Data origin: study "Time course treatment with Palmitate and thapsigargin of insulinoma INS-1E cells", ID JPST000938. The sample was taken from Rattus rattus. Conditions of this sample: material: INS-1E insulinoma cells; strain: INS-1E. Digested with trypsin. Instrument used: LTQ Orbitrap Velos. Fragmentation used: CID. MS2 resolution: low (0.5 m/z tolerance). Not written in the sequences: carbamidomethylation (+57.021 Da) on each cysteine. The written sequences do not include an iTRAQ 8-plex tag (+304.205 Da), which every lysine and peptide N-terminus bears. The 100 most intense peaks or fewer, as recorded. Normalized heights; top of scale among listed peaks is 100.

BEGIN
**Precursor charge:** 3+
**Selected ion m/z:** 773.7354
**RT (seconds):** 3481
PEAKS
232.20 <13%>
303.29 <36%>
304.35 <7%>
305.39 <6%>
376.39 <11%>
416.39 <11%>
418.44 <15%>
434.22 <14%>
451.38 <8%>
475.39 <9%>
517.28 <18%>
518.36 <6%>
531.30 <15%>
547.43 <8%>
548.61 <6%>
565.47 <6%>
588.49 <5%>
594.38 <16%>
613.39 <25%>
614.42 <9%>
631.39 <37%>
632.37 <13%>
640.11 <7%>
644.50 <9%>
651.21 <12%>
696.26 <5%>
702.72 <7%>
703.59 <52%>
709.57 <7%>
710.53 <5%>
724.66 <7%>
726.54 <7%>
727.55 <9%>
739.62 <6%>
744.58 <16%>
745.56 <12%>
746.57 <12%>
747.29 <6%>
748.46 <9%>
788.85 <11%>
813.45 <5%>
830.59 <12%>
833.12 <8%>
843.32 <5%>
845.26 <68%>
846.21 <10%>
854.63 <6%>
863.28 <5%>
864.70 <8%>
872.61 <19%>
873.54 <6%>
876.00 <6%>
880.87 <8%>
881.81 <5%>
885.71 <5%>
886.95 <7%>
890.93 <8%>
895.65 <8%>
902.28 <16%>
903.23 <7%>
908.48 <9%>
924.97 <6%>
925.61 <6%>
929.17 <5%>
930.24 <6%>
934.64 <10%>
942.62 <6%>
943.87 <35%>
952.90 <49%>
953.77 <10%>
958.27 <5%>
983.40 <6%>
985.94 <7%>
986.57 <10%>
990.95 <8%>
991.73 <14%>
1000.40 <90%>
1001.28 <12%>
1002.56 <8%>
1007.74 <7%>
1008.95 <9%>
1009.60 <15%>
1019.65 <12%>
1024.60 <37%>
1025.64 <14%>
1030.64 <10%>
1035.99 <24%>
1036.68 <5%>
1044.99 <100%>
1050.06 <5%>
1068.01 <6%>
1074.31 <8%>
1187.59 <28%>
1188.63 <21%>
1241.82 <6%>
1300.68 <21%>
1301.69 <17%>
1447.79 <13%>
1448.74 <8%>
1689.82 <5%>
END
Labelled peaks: 232.20 (y2) | 303.29 (y3) | 416.39 (y4) | 517.28 (y5) | 631.39 (y6) | 744.58 (y7) | 872.61 (y8) | 1019.65 (y9) | 886.95 (y15^2) | 943.87 (y16^2) | 434.22 (b1) | 547.43 (b2) | 748.46 (b4) | 895.65 (b5) | 1024.60 (b6) | 1187.59 (b7) | 594.38 (b7^2) | 1300.68 (b8) | 651.21 (b8^2) | 1447.79 (b9) | 724.66 (b9^2) | 788.85 (b10^2) | 845.26 (b11^2) | 902.28 (b12^2) | 952.90 (b13^2) | 1008.95 (b14^2) | 1044.99 (b15^2) | 613.39 (y6-18) | 726.54 (y7-18) | 727.55 (y7-17) | 854.63 (y8-18) | 1002.56 (y9-17) | 934.64 (y16-18^2) | 1000.40 (b14-18^2) | 518.36 (y5 isotope) | 614.42 (y6-18 isotope) | 632.37 (y6 isotope) | 873.54 (y8 isotope) | 1025.64 (b6 isotope) | 1188.63 (b7 isotope) | 1301.69 (b8 isotope) | 1448.74 (b9 isotope)
Proposed peptide: EISNFEYLM[Oxidation]QLNTIAGR
Match confidence: 99%
Other candidates: none close
Formula: C95[13C]7H163N26[15N]O32S
Calculated monoisotopic mass: 2318.1883 Da
Explained intensity: 63%
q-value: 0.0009
Precursor neutral mass: 2318.184 Da